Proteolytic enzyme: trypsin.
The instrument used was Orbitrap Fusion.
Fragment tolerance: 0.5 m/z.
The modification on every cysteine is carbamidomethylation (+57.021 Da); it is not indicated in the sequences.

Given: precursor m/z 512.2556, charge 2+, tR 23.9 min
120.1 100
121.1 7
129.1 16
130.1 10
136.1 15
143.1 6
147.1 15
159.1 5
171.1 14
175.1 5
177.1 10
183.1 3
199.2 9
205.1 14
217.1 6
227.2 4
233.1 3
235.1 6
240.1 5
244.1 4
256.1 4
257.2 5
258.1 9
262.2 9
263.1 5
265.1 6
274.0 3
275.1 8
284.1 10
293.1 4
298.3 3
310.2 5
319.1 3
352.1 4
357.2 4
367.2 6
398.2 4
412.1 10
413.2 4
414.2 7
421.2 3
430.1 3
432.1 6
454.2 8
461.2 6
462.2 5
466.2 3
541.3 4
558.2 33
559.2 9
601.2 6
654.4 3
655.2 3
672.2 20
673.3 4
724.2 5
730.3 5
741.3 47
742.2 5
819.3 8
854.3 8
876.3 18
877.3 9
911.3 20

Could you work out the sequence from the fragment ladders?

The precursor sits at m/z 512.2556 with charge 2+, so the neutral mass is 1022.497 Da.

From a start of water plus a proton (19.018), the y ions read from the C-terminal end:
y1 147.1: +128.1 = K/Q
y2 275.1: +128.0 = K/Q
y3 461.2: +186.1 = W
y4 558.2: +97.0 = P
y5 672.2: +114.0 = N
y6 819.3: +147.1 = F
y7 876.3: +57.0 = G
From the last y ion to the intact peptide (MH+): 147.2 = F

b ions in order from the N-terminus, measured from a proton (1.007):
b2 205.1: +204.1 = a gap that could be F + G, or G + M(+15.99)
b3 352.1: +147.0 = F
b4 466.2: +114.1 = N

Peptide match FGFNPWQK; calc. mass 1022.497 Da. Caveat: nothing in these steps tells K from Q.

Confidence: 99%
Peak assignments: 147.1 (y(1)) | 275.1 (y(2)) | 461.2 (y(3)) | 558.2 (y(4)) | 672.2 (y(5)) | 819.3 (y(6)) | 876.3 (y(7)) | 205.1 (b(2)) | 352.1 (b(3)) | 466.2 (b(4)) | 257.2 (y(2)-H2O) | 258.1 (y(2)-NH3) | 541.3 (y(4)-NH3) | 655.2 (y(5)-NH3) | 177.1 (a(2)) | 159.1 (W immonium) | 559.2 (y(4)+i) | 673.3 (y(5)+i)